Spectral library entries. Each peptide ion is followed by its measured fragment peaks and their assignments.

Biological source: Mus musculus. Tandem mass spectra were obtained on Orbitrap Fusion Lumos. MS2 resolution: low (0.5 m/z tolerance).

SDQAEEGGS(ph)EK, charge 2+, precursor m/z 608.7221
mz 511.37 intens 999
mz 244.14 intens 633
mz 225.09 intens 480
mz 313.21 intens 409 [b3-H2O]
mz 397.35 intens 317
mz 459.24 intens 314 [y5-H3PO4]
mz 788.33 intens 273 [y8-H3PO4]
mz 991.46 intens 246
mz 613.35 intens 230
mz 203.05 intens 205 [b2]
mz 588.33 intens 196 [y6-H3PO4]
mz 226.16 intens 169
mz 516.29 intens 155 [y10-H3PO4(2+)]
mz 157.05 intens 147
mz 129.11 intens 146 [y1-H2O]
mz 402.17 intens 146 [b4 or y4-H3PO4]
mz 147.14 intens 140 [y1]
mz 197.15 intens 139
mz 789.38 intens 139 [y8-H3PO4 iso1]
mz 510.31 intens 138
mz 717.36 intens 136 [b7 or y7-H3PO4]
mz 295.21 intens 134
mz 199.02 intens 132
mz 175.08 intens 131 [a2]
mz 181.08 intens 126
mz 699.25 intens 125 [b7-H2O]
mz 411.14 intens 121
mz 570.31 intens 120
mz 135.98 intens 118
mz 493.39 intens 114
mz 450.00 intens 112
mz 278.17 intens 107
mz 899.40 intens 104
mz 599.35 intens 104
mz 331.13 intens 101 [b3]
mz 268.04 intens 100
mz 434.23 intens 98
mz 591.25 intens 95
mz 153.10 intens 90
mz 220.11 intens 88
Estimated probability: 0.99